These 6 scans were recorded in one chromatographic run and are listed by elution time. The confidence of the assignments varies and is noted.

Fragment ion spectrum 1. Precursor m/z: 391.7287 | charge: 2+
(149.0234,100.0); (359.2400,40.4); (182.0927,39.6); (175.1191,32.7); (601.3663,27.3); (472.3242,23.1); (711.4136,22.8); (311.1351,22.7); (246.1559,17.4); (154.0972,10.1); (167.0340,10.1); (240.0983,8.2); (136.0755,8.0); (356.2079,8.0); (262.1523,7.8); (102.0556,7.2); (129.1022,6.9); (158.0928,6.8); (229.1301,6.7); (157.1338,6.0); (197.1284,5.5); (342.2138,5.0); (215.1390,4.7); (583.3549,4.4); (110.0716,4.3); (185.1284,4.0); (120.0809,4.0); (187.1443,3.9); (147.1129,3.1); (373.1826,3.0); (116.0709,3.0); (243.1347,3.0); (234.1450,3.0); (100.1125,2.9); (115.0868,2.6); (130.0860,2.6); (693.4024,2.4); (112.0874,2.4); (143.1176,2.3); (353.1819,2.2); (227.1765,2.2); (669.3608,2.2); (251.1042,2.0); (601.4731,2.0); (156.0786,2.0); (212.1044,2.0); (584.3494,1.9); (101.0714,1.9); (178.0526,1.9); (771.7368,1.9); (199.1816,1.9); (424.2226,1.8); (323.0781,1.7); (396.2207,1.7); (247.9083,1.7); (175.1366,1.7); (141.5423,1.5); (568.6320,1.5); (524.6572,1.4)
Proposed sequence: no confident match

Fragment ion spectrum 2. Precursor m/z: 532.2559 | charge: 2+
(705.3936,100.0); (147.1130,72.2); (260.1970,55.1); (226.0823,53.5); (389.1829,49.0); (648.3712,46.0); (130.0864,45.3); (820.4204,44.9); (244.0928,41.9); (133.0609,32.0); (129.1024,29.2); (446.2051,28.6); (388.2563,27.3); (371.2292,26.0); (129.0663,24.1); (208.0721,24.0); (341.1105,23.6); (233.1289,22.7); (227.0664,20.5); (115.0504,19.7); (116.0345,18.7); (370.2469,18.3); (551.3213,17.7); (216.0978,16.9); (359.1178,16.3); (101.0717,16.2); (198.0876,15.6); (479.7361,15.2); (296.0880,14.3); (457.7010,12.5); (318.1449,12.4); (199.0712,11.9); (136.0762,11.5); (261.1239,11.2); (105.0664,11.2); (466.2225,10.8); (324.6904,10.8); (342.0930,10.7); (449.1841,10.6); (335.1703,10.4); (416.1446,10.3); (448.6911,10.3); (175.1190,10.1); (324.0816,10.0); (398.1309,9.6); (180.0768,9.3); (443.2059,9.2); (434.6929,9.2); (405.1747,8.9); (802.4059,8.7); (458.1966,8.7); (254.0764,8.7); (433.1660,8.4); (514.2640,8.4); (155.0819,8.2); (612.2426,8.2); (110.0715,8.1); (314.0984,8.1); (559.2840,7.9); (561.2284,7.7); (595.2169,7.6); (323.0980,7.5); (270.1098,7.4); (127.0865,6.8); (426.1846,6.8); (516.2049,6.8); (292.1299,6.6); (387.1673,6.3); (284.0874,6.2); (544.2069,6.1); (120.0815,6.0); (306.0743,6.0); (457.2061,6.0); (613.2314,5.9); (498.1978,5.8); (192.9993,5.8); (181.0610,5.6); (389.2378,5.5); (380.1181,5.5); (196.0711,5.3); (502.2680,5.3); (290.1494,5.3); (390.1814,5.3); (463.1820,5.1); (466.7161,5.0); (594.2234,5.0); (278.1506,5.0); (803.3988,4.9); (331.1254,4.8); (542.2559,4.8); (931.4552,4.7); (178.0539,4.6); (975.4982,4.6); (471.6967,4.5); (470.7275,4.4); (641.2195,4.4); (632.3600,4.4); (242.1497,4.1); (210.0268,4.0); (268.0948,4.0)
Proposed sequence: [Formyl]-SQDGPYQIK (70%); S[Formyl]QDGPYQIK (20%)
Too few site-determining ions to place the modification firmly.
Explained peaks under the best match: 147.1130 is y1+, 260.1970 is y2+, 388.2563 is y3+, 551.3213 is y4+, 648.3712 is y5+, 324.6904 is y5++, 705.3936 is y6+, 820.4204 is y7+, 116.0345 is b1+, 244.0928 is b2+, 359.1178 is b3+, 416.1446 is b4+, 129.1024 is y1-H2O+, 130.0864 is y1-NH3+, 370.2469 is y3-H2O+, 371.2292 is y3-NH3+, 802.4059 is y7-H2O+, 803.3988 is y7-NH3+, 931.4552 is y8-NH3+, 226.0823 is b2-H2O+, 227.0664 is b2-NH3+, 341.1105 is b3-H2O+, 342.0930 is b3-NH3+, 398.1309 is b4-H2O+, 216.0978 is a2+, 331.1254 is a3+, 127.0865 is int(GP-CO), 155.0819 is int(GP), 233.1289 is int(PY-CO), 242.1497 is int(QI), 261.1239 is int(PY), 270.1098 is int(DGP), 292.1299 is int(YQ), 318.1449 is int(GPY), 389.1829 is int(PYQ), 446.2051 is int(GPYQ), 502.2680 is int(PYQI), 101.0717 is immonium Q, 136.0762 is immonium Y

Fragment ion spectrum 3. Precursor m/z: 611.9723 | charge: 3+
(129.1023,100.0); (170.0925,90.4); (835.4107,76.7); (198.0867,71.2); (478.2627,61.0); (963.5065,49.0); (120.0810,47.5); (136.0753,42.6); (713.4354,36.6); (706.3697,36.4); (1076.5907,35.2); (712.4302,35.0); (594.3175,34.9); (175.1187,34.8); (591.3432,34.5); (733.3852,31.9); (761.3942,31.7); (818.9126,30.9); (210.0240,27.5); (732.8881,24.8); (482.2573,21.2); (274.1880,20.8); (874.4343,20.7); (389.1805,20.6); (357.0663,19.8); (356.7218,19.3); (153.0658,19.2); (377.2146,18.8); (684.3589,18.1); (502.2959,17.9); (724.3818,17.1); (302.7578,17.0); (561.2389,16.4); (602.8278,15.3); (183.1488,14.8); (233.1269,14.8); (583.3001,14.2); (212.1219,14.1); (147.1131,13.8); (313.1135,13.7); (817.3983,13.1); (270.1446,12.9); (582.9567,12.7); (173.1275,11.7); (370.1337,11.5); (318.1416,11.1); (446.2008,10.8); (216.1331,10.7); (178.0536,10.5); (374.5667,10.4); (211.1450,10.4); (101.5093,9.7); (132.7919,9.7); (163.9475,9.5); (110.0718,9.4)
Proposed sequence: S[Dehydrated]QDGPYQIKEDITTTR (85%)
PTMs: dehydration on S1 | Intensity explained: 58% | Order not fixed by the main ion series: S1-Q2
Explained peaks: 175.1187 is y1+, 377.2146 is y3+, 478.2627 is y4+, 591.3432 is y5+, 706.3697 is y6+, 835.4107 is y7+, 963.5065 is y8+, 482.2573 is y8++, 1076.5907 is y9+, 602.8278 is y10++, 684.3589 is y11++, 732.8881 is y12++, 761.3942 is y13++, 818.9126 is y14++, 198.0867 is b2+, 313.1135 is b3+, 370.1337 is b4+, 817.3983 is y7-H2O+, 594.3175 is y10-NH3++, 170.0925 is a2+, 318.1416 is int(GPY), 389.1805 is int(PYQ), 446.2008 is int(GPYQ), 136.0753 is immonium Y, 733.3852 is y12++ isotope

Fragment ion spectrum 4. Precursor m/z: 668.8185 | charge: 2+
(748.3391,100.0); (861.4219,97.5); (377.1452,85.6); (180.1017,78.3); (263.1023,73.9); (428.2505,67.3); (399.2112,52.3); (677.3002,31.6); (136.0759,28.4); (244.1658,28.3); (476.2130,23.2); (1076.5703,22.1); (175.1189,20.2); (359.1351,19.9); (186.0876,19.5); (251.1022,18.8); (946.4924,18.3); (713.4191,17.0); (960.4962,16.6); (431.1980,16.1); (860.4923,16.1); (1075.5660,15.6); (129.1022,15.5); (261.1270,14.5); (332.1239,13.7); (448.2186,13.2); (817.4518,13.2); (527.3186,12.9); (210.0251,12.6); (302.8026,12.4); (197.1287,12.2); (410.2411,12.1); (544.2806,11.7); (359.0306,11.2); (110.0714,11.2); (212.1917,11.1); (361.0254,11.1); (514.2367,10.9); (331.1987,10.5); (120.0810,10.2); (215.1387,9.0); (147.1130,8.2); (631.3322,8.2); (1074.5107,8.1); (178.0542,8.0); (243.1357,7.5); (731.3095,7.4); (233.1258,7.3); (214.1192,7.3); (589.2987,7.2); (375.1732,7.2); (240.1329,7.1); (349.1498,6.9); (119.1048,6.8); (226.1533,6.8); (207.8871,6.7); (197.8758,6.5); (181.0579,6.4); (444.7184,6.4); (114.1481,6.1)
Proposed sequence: [Formyl]-YANVIAYDHSR (85%)
PTMs: formylation on the N-terminus | Intensity explained: 51% | Order not fixed by the main ion series: Y1-A2, H9-S10
Explained peaks: 175.1189 is y1+, 399.2112 is y3+, 514.2367 is y4+, 677.3002 is y5+, 748.3391 is y6+, 861.4219 is y7+, 960.4962 is y8+, 263.1023 is b2+, 377.1452 is b3+, 476.2130 is b4+, 589.2987 is b5+, 731.3095 is y6-NH3+, 359.1351 is b3-H2O+, 349.1498 is a3+, 448.2186 is a4+, 186.0876 is int(AN), 214.1192 is int(NV), 110.0714 is immonium H, 136.0759 is immonium Y

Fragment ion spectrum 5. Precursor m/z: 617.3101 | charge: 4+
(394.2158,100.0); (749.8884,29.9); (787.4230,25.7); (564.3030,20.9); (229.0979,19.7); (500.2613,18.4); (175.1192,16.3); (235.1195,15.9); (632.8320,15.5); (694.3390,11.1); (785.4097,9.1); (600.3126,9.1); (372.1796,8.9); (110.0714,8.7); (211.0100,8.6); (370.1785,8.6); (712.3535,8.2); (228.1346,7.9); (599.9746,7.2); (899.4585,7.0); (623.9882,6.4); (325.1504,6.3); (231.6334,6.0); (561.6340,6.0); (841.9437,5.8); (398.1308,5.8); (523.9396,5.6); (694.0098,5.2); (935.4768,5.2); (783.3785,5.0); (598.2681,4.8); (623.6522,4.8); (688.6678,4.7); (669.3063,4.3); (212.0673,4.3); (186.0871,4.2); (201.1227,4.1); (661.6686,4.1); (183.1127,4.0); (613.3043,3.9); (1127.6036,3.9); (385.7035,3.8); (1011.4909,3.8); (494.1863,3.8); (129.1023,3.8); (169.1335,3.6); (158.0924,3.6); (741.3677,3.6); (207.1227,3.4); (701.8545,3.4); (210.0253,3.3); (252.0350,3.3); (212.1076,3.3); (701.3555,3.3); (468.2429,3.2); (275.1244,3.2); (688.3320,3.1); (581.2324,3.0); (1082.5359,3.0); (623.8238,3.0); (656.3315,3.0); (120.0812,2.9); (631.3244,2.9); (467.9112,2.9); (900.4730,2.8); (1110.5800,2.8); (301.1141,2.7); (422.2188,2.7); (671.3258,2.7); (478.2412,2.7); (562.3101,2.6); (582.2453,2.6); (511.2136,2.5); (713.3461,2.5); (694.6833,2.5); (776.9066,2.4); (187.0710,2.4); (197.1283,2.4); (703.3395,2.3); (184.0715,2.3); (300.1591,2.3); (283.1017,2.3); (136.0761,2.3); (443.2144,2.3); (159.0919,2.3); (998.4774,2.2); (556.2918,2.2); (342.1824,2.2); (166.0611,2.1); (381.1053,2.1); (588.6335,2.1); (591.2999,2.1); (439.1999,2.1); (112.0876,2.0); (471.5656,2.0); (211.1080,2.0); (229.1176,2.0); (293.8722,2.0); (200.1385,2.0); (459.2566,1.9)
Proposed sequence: C[Pyro-carbamidomethyl]LLNNADLAPHHPKDPVEMRR (70%)
Explained peaks: 175.1192 is y1+, 231.6334 is y3++, 591.2999 is y4+, 787.4230 is y6+, 394.2158 is y6++, 1127.6036 is y9+, 564.3030 is y9++, 632.8320 is y10++, 422.2188 is y10+++, 701.3555 is y11++, 467.9112 is y11+++, 749.8884 is y12++, 500.2613 is y12+++, 785.4097 is y13++, 523.9396 is y13+++, 841.9437 is y14++, 561.6340 is y14+++, 899.4585 is y15++, 599.9746 is y15+++, 623.6522 is y16+++, 661.6686 is y17+++, 370.1785 is b3+, 598.2681 is b5+, 669.3063 is b6+, 158.0924 is y1-NH3+, 385.7035 is y6-NH3++, 443.2144 is y7-NH3++, 1110.5800 is y9-NH3+, 623.8238 is y10-H2O++, 741.3677 is y12-NH3++, 776.9066 is y13-NH3++, 581.2324 is b5-NH3+, 229.0979 is a2+, 342.1824 is a3+, 169.1335 is int(PV-CO), 186.0871 is int(NA), 187.0710 is int(AD), 197.1283 is int(PV), 200.1385 is int(LN-CO), 201.1227 is int(DL-CO), 207.1227 is int(PH-CO), 228.1346 is int(LN), 229.1176 is int(DL), 235.1195 is int(PH), 275.1244 is int(HH), 301.1141 is int(NAD), 372.1796 is int(PHH), 478.2412 is int(HPKD), 712.3535 is int(PHHPKD), 110.0714 is immonium H, 112.0876 is immonium R-NH3, 468.2429 is y11+++ isotope, 600.3126 is y15+++ isotope, 623.9882 is y16+++ isotope, 701.8545 is y11++ isotope

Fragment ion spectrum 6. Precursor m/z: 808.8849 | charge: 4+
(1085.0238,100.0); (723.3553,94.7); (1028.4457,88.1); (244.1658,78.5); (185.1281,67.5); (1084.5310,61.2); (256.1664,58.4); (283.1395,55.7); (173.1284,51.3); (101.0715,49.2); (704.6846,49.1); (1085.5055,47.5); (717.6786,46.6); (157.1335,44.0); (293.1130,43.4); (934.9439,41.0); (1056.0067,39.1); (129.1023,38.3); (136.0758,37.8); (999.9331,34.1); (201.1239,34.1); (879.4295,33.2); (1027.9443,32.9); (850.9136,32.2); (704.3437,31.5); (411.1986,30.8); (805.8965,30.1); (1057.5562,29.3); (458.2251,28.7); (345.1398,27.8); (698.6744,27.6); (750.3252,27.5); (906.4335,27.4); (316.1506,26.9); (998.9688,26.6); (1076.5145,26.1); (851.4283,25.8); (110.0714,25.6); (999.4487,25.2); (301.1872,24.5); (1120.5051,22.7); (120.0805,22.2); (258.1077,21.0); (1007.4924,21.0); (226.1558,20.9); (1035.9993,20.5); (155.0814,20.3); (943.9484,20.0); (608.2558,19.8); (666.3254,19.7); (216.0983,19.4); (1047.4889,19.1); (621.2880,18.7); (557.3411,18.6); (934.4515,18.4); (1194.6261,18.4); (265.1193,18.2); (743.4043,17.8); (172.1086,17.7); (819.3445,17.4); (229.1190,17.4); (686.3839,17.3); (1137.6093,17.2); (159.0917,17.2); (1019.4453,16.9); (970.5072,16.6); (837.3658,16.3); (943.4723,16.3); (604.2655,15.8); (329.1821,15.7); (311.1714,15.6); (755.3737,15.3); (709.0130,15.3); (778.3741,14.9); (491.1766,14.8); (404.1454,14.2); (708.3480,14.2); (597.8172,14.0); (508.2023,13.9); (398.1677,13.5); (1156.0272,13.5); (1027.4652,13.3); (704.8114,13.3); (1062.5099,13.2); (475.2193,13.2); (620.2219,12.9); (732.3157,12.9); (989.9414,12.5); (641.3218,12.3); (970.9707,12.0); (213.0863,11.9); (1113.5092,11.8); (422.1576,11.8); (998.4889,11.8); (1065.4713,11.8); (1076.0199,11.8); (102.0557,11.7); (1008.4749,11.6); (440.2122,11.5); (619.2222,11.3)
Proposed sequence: LSQEYESIDPGQQFTWEHSNLE[Carbamidomethyl]ANKPK (40%); LSQEYESIDPGQQFTWEH[Carbamidomethyl]SNLEANKPK (25%); LSQEYESIDPGQQFTWEHSNLEANK[Carbamidomethyl]PK (5%)
Too few site-determining ions to place the modification firmly.
Explained peaks under the best match: 244.1658 is y2+, 557.3411 is y5+, 743.4043 is y6+, 1057.5562 is y9+, 1194.6261 is y10+, 597.8172 is y10++, 755.3737 is y12++, 805.8965 is y13++, 879.4295 is y14++, 943.4723 is y15++, 1007.4924 is y16++, 1035.9993 is y17++, 1084.5310 is y18++, 723.3553 is y18+++, 201.1239 is b2+, 329.1821 is b3+, 458.2251 is b4+, 621.2880 is b5+, 750.3252 is b6+, 837.3658 is b7+, 1065.4713 is b9+, 129.1023 is y1-H2O+, 226.1558 is y2-H2O+, 934.4515 is y15-H2O++, 934.9439 is y15-NH3++, 998.4889 is y16-H2O++, 998.9688 is y16-NH3++, 1076.0199 is y18-NH3++, 311.1714 is b3-H2O+, 440.2122 is b4-H2O+, 604.2655 is b5-NH3+, 732.3157 is b6-H2O+, 819.3445 is b7-H2O+, 173.1284 is a2+, 301.1872 is a3+, 283.1395 is int(PGQ), 316.1506 is int(SID), 345.1398 is int(SQE), 398.1677 is int(DPGQ), 404.1454 is int(EYE-H2O), 411.1986 is int(PGQQ), 422.1576 is int(EYE), 508.2023 is int(SQEY), 101.0715 is immonium Q, 102.0557 is immonium E, 110.0714 is immonium H, 120.0805 is immonium F, 136.0758 is immonium Y, 159.0917 is immonium W, 1076.5145 is y18-NH3++ isotope, 1085.0238 is y18++ isotope

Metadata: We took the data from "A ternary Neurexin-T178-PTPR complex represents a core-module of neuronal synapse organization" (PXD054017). Species listed for the study: Mus musculus and Rattus norvegicus. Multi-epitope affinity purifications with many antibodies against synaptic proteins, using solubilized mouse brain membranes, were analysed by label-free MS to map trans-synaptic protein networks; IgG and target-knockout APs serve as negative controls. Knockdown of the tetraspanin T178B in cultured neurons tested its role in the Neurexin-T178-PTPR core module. Conditions of this sample: genotype: T178B knockdown (shRNA); treatment: affinity purification with anti-PTPRS; method: Q Exactive HF-X, HCD top25. The digestion used trypsin.